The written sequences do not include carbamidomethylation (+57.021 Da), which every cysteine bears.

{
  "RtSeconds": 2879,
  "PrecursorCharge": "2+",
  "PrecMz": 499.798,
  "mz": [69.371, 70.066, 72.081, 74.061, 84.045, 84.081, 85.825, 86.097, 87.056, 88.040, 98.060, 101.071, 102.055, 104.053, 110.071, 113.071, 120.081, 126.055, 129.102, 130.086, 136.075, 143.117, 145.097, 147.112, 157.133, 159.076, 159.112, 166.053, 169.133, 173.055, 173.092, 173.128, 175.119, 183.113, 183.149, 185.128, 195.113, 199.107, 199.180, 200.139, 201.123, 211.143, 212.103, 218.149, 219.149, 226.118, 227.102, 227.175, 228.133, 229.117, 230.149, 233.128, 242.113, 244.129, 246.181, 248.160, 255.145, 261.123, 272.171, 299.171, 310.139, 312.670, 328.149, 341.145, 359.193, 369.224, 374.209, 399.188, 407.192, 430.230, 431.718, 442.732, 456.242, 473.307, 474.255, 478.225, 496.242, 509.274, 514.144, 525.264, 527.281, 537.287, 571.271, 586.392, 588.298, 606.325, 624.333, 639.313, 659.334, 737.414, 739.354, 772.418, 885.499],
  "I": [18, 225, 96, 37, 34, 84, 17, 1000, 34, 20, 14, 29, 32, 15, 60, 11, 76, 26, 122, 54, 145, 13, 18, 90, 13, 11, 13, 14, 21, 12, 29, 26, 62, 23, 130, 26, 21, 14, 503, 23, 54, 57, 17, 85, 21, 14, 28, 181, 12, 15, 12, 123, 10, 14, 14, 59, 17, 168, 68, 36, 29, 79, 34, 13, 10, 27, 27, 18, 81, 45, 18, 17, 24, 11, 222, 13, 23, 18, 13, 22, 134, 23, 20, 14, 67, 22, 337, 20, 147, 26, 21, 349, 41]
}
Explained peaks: y(1) 147.11; y(2) 248.16; y(4) 474.26; y(5) 588.30; y(6) 659.33; y(7) 772.42; y(8) 885.50; b(2) 227.18; y(1)-18 129.10; y(1)-17 130.09; y(2)-18 230.15; y(3)-18 359.19; y(4)-18 456.24; y(4)-17^2 229.12; y(5)-17 571.27; a(2) 199.18; int. IA-28 157.13; int. IA 185.13; int. PE-28 199.11; int. NP 212.10; int. PE 227.10; int. IAN 299.17; int. PET-18 310.14; int. PET 328.15; int. NPE 341.15; immonium P 70.07; immonium T 74.06; immonium E-18 84.05; immonium K-17 84.08; immonium L/I 86.10; immonium N 87.06; immonium E 102.06
Rank 1: IIIANPETK
Estimated probability: 0.99
Chemical formula: C45H79N11O14
Calculated mass: 997.5808 Da
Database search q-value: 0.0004
Protein: Disco interacting protein 2 homolog C (Dip2c, E9PWR4)
Protein positions: 1356-1364
Residues the ladder does not order: P6-E7

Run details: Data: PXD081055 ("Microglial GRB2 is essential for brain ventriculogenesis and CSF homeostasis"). Source species: Mus musculus. Experimental condition: material: whole brain; genotype: microglia-specific Grb2 knockout (Cx3cr1-Cre Grb2 fl/fl); health: hydrocephalus. Protease: trypsin. These are HCD spectra acquired on Q Exactive Plus.